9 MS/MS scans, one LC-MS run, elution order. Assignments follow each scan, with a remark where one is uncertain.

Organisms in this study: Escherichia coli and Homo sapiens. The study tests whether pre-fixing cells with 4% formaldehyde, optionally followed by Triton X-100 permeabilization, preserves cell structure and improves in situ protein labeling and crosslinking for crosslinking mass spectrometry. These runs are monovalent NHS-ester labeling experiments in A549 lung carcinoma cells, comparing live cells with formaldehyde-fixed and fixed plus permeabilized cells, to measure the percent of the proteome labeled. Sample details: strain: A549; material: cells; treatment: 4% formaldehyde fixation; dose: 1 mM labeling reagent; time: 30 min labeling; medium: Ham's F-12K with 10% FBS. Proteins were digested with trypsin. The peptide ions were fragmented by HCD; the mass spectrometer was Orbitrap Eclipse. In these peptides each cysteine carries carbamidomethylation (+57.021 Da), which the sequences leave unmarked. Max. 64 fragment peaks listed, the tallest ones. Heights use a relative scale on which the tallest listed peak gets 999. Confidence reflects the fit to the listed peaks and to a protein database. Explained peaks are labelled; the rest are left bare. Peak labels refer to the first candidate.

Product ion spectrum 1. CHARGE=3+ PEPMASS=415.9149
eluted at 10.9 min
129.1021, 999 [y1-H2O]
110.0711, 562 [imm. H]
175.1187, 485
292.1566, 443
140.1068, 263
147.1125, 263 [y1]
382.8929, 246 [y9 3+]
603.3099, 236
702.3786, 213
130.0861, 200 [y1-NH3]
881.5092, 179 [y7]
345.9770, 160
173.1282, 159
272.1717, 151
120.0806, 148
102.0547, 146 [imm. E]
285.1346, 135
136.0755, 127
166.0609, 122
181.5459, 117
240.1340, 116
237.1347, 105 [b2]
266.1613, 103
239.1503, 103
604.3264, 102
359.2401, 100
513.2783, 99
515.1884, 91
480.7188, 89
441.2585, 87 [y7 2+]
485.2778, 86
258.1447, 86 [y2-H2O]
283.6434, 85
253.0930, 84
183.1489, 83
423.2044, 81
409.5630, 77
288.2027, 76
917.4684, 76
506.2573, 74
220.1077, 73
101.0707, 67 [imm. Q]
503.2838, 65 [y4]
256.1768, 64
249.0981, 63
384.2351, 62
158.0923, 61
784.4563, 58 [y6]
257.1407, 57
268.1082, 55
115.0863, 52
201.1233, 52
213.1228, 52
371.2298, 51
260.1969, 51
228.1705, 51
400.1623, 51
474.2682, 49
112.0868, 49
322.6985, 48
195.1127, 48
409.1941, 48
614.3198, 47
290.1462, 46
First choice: VHKPPK(prop)VQEK
Probability correct: 85%
Close rivals: nothing close

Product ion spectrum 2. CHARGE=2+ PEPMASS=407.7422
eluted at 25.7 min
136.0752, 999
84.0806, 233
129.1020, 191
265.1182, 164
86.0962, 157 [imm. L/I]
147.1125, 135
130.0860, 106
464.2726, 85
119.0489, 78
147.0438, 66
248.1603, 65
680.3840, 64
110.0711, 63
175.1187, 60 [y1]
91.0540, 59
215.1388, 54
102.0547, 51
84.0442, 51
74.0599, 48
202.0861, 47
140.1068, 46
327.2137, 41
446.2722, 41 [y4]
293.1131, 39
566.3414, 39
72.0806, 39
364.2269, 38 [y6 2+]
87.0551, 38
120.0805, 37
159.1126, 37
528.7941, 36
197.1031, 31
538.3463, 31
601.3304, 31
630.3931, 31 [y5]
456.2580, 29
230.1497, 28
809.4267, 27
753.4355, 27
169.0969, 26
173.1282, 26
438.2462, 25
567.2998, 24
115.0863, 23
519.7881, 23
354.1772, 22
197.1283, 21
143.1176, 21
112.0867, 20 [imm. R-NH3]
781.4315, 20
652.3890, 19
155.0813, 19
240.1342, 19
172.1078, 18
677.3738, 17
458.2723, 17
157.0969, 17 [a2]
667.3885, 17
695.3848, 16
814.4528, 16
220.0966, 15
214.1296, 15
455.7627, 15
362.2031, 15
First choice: SPK(prop)ASLR
Probability correct: 40%
Close rivals: nothing close

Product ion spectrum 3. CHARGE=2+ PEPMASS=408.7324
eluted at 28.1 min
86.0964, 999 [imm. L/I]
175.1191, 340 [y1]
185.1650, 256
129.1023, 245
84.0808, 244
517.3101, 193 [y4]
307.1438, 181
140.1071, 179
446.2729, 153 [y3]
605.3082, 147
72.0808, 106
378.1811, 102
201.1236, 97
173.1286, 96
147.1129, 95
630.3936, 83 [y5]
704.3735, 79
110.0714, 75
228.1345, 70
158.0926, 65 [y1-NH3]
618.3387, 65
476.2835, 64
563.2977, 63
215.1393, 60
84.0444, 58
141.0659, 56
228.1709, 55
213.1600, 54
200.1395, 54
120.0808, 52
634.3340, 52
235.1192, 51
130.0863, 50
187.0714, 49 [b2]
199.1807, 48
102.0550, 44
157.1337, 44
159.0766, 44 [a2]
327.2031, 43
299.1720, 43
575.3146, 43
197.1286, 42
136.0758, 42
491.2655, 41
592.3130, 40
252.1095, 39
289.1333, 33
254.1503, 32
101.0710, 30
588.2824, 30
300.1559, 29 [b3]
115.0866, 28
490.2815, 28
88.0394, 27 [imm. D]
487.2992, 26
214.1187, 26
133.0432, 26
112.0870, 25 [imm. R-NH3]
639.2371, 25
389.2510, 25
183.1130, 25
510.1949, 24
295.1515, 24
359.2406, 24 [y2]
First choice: ADLASK(prop)R
Probability correct: 90%
Close rivals: nothing close

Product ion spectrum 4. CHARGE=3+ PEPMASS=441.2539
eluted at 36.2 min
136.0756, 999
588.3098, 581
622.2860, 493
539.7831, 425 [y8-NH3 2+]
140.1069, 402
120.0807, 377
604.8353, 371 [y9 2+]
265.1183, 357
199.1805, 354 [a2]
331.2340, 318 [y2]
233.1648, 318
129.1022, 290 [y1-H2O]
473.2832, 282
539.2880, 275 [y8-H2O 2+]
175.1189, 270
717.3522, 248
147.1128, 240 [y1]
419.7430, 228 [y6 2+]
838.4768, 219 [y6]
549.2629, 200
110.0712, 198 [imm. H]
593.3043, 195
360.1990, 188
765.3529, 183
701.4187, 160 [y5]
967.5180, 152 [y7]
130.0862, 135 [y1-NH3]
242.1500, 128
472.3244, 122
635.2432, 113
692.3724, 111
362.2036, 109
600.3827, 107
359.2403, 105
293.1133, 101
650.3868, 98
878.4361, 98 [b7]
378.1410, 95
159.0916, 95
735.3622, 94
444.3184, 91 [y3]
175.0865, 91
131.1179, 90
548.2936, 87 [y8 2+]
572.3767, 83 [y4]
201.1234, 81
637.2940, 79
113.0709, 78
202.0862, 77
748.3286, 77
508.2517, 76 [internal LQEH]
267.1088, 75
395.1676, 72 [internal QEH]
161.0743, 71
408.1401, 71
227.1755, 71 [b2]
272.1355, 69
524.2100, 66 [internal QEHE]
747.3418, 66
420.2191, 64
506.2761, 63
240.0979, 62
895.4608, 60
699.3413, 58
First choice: ILQEHEQIK(prop)K
Probability correct: 90%
Close rivals: nothing close

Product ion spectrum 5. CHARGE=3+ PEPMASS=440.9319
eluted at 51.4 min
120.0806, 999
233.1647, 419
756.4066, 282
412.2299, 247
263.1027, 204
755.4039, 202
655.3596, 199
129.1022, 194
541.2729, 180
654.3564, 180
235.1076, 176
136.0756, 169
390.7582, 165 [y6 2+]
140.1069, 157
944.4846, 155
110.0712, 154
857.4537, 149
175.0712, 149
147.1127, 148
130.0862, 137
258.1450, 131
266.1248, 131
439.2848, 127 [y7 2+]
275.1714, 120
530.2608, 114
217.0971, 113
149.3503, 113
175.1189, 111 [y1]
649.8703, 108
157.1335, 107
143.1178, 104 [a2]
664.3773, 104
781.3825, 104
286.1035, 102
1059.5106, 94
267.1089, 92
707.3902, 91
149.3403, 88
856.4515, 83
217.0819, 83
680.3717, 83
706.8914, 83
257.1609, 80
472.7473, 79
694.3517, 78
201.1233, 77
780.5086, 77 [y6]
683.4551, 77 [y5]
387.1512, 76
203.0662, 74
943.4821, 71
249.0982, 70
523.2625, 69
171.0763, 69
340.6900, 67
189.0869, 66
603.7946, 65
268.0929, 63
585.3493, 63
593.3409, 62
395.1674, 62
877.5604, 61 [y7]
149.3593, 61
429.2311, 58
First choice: AVLCPPPVK(prop)KR
Probability correct: 20%
Close rivals: AVLCPPPVKK(prop)R (confidence 20%)

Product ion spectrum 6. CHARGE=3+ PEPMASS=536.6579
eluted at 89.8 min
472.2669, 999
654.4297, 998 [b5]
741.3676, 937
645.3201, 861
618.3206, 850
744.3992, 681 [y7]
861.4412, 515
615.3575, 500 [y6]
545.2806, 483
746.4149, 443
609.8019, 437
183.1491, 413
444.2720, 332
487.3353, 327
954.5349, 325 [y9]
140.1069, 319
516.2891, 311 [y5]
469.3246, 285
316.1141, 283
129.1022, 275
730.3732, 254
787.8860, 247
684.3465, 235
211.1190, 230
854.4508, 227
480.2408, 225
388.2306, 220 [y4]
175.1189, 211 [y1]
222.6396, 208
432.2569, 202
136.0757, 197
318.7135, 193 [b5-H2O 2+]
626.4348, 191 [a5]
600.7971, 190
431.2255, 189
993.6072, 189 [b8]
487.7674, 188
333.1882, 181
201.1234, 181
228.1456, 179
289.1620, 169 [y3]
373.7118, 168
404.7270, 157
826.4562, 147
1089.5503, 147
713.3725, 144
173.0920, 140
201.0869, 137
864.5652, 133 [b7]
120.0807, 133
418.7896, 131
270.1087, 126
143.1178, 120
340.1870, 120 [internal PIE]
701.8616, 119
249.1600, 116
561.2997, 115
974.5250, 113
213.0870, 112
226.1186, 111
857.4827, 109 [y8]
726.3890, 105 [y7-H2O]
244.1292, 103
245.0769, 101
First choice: RILSK(prop)PIEVQVGGR
Probability correct: 90%
Close rivals: nothing close

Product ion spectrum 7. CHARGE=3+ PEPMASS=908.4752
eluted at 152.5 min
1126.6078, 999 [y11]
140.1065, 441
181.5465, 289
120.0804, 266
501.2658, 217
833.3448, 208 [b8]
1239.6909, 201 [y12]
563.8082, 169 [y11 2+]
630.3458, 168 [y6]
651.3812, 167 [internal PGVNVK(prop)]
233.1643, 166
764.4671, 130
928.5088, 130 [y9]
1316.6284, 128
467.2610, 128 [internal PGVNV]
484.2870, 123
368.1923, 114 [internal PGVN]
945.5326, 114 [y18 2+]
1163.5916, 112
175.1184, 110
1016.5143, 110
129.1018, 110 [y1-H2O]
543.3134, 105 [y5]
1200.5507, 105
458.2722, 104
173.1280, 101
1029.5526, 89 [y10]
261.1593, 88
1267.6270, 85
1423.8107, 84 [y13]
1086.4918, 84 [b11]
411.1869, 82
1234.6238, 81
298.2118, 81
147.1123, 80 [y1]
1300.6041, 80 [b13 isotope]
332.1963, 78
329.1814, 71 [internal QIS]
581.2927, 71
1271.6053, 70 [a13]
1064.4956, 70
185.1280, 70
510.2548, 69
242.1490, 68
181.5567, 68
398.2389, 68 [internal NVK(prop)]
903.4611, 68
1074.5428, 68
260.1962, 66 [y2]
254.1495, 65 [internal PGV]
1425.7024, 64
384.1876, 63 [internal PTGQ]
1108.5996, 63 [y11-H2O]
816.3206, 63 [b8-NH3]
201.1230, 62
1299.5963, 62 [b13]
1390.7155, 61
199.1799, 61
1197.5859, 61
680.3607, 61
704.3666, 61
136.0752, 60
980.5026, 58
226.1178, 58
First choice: SSGCDVNLPGVNVK(prop)LPTGQISGPEIK via the M+1 peak
Probability correct: 40%
Close rivals: nothing close

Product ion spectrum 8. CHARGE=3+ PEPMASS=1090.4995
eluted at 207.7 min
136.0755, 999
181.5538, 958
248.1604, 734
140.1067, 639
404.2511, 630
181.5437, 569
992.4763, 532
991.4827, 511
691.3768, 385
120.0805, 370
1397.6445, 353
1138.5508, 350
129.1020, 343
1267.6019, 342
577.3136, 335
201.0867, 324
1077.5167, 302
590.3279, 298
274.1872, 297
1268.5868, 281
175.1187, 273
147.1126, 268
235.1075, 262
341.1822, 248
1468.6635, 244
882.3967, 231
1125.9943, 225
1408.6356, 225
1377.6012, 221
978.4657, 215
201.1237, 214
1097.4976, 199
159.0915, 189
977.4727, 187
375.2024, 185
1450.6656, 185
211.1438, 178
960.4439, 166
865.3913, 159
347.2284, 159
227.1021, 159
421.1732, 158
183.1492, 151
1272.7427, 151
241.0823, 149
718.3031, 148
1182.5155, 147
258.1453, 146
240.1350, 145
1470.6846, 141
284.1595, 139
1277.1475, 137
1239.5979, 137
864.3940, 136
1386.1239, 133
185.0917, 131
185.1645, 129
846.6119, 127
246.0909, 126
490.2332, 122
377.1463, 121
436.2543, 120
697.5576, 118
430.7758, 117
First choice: no confident match

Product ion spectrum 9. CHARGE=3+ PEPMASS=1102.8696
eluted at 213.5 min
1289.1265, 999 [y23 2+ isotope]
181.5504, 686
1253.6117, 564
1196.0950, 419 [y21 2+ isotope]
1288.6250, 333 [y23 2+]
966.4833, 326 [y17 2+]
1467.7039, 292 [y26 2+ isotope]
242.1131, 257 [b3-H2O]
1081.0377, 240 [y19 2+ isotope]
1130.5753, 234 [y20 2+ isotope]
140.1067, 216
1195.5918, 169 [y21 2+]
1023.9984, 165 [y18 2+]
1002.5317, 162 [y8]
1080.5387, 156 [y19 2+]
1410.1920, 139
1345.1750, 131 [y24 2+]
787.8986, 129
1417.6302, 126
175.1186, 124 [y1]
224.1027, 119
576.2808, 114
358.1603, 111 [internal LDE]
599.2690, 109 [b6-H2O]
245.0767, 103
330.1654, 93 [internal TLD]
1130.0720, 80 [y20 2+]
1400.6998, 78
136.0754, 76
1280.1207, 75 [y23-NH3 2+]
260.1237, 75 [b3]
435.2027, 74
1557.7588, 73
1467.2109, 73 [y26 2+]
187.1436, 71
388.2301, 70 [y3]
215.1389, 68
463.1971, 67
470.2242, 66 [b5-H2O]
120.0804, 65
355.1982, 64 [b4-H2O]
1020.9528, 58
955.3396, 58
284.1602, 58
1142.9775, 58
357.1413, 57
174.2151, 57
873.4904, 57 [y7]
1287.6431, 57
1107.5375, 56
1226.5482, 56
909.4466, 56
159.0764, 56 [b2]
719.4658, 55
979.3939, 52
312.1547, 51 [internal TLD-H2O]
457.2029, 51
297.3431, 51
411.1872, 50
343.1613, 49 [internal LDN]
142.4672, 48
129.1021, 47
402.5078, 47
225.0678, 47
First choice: ASTLDEIADMVLDNMIASGQLDESIRENVR via the M+1 peak
Probability correct: 99%
Close rivals: nothing close